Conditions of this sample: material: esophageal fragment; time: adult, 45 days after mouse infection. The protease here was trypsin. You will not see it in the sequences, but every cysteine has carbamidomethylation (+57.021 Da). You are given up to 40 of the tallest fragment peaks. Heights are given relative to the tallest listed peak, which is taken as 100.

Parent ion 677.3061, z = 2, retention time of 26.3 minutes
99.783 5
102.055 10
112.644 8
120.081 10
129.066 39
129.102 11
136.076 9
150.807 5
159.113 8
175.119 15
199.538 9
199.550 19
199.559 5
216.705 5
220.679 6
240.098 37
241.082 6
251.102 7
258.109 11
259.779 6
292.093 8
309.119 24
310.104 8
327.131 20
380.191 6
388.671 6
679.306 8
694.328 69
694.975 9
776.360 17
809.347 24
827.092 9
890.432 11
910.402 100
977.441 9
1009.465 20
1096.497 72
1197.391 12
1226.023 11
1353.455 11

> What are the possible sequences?
#1 EQSVTDSNGNFR (0.99)

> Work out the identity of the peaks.
y8 at 910.402, y10 at 1096.497, y6 at 694.328, b2-18 at 240.098, y7 at 809.347, y9 at 1009.465, b3-18 at 327.131, y1 at 175.119, b2 at 258.109, imm. F at 120.081, a1 at 102.055, b2-17 at 241.082

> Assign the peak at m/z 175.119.
The ion y1 gives the peak at m/z 175.119; it corresponds to the last residue (R), charge 1+.

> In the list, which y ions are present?
y1, y6, y7, y8, y9 and y10.

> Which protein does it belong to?
Putative carboxypeptidase regulatory region-containing (A0A3Q0KNW9), residues 1185 to 1196.